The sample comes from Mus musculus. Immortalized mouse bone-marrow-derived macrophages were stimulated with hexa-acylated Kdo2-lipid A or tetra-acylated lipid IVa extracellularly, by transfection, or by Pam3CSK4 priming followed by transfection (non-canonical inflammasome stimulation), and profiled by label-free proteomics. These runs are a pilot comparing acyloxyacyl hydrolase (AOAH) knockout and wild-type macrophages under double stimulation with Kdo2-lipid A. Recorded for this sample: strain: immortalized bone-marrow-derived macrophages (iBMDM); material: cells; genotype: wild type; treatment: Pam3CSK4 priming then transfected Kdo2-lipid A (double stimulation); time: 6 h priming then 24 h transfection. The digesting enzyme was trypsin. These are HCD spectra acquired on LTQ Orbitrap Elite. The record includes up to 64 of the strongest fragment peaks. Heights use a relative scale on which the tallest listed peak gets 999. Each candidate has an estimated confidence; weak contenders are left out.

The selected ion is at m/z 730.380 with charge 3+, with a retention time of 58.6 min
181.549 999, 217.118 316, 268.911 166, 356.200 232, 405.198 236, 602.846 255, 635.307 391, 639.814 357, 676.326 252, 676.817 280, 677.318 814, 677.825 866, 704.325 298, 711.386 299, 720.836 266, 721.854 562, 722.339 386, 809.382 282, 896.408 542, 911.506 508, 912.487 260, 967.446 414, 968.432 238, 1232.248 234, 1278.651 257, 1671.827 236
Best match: RNQAIQISPTIASSSGQTSSR, 90%
Calculated mass: 2188.1196 Da
Share of listed intensity explained: 45%
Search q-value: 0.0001
Ion assignments:
y6	635.307
y7	722.339
y8	809.382
y8^2+	405.198
y9	896.408
y10	967.446
y13	1278.651
y13^2+	639.814
b6	711.386
b6^2+	356.200
b8	911.506
y7-H2O	704.325
b11-H2O^2+	602.846